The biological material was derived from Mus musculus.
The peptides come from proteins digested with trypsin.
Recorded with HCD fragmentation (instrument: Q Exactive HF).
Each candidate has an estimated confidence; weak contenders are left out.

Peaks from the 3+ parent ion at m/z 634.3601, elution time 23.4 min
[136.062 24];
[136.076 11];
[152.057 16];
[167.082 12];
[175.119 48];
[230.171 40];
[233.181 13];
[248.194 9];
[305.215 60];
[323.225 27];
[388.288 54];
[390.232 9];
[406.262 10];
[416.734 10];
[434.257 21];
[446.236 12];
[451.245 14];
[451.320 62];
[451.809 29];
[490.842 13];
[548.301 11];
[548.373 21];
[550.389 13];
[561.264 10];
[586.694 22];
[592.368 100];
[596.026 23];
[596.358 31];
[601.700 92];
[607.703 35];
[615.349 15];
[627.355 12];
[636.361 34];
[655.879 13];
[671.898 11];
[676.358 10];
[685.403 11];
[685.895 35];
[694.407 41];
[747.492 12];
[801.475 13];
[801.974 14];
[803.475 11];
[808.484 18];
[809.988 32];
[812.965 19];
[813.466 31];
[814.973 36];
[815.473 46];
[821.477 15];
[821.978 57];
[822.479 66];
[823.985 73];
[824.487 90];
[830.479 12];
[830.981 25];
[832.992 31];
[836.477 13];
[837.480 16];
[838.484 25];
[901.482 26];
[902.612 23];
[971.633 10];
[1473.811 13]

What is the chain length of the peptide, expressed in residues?
It has 10 residues.

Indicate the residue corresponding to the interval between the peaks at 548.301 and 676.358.
Spacing 128.057 -> glutamine (Q), residue mass 128.059.

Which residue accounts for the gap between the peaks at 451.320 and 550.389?
Between the peaks lies a gap of 99.069, matching valine (V), for which the residue mass is 99.068.

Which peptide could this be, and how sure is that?
(+304.21)-ENQRS(+79.97)PVRVK(+304.21) (0.99)

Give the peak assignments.
305.215 is tag ion, 406.262 is a(1), 416.734 is b(4)²⁺, 434.257 is b(1), 451.245 is b(5)-H3PO4²⁺, 451.320 is y(1), 451.809 is y(5)²⁺, 548.301 is b(2), 550.389 is y(2), 601.700 is p-H3PO4³⁺, 627.355 is b(8)-H3PO4²⁺, 676.358 is b(3), 901.482 is b(5)-H3PO4, 902.612 is y(5), 971.633 is y(6)-H3PO4

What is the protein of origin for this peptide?
Peptidyl-prolyl cis-trans isomerase G (Ppig, A2AR02), residues 391 to 400.

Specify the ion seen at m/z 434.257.
The peak at m/z 434.257 is b(1): the first residue (E), charge 1+.

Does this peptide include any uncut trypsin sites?
2 in total, after R4 and R8.